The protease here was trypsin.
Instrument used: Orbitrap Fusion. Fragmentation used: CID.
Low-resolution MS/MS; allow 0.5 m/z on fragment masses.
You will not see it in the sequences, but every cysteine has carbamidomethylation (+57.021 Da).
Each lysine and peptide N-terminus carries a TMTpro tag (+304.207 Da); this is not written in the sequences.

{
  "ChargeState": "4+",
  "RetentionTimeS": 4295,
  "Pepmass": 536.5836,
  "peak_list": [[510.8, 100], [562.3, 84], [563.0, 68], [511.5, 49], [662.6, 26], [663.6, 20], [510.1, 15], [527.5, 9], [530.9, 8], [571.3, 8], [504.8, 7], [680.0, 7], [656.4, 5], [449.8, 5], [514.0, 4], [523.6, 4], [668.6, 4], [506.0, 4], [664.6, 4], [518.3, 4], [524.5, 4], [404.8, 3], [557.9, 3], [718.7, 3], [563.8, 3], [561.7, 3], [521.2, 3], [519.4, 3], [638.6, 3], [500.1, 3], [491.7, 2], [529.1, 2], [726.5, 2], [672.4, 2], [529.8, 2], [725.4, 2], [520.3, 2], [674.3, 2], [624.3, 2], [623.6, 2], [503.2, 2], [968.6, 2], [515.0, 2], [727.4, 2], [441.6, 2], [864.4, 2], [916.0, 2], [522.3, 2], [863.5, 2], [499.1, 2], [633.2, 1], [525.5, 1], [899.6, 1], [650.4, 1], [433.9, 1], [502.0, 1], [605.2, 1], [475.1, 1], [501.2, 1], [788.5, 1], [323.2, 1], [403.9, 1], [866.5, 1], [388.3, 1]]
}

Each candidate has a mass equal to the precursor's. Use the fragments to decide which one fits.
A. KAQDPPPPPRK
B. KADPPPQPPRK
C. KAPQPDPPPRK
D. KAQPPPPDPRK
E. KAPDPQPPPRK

E

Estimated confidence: very likely, 90%
What each peak is: b2++ 404.8, y5++ 449.8, b4++ 510.8, y6++ 514.0, y7++ 562.3, y9++ 668.6